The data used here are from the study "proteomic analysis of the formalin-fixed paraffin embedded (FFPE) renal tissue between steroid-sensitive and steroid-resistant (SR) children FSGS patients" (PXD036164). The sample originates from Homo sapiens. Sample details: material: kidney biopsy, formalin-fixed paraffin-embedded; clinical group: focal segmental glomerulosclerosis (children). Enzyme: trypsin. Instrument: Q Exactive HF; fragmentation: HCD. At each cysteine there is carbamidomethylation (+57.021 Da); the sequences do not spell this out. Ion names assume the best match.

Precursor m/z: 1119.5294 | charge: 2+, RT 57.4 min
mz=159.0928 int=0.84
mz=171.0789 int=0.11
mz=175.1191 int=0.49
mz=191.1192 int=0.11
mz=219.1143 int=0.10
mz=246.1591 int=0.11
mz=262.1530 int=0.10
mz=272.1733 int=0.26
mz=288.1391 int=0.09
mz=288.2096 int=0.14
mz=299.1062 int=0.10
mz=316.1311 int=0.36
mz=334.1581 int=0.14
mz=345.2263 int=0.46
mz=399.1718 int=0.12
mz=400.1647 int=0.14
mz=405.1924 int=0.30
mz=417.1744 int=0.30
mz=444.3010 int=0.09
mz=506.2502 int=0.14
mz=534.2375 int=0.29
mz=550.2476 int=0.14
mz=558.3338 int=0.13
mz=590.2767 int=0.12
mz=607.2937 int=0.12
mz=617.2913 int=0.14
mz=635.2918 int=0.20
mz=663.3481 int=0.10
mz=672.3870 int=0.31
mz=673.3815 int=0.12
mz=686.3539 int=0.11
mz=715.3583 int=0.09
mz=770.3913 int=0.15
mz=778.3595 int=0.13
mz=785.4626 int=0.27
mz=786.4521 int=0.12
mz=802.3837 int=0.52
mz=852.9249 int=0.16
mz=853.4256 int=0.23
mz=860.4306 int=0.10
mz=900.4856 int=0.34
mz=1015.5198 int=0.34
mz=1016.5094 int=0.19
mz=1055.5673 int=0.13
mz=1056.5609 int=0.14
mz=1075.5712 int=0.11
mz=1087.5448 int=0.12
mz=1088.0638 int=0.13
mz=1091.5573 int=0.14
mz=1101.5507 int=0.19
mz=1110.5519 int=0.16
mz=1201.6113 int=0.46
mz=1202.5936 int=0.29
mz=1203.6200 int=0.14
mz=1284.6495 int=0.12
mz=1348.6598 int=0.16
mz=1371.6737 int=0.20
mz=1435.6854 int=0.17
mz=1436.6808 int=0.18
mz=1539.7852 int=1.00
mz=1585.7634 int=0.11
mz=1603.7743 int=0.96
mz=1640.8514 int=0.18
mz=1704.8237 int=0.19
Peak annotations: y14 = 1603.7743; imm. W = 159.0928; y14^2 = 802.3837; y1 = 175.1191; y10 = 1201.6113; y3 = 345.2263; int WE = 316.1311; y8 = 900.4856; y9 = 1015.5198; y6 = 672.3870; b3 = 405.1924; b4 = 534.2375; y7 = 785.4626; y15^2 13C = 853.4256; b5 = 635.2918; y12-CH4SO = 1371.6737; y15 = 1704.8237; y12 13C = 1436.6808; y12 = 1435.6854; y11 = 1348.6598; y15^2 = 852.9249; int FW = 334.1581; y2 = 288.2096; y5 = 558.3338; a5 = 607.2937; y14-H2O = 1585.7634; a2 = 191.1192; b2 = 219.1143; y4 = 444.3010
Rank 1: AFWETPASM[Oxidation]WDDINNVGLR (99%)
Intensity explained: 59%
Backbone bonds with an ion: 16 of 18
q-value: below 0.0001
Organism: Homo sapiens
Observed mass: 2237.044 Da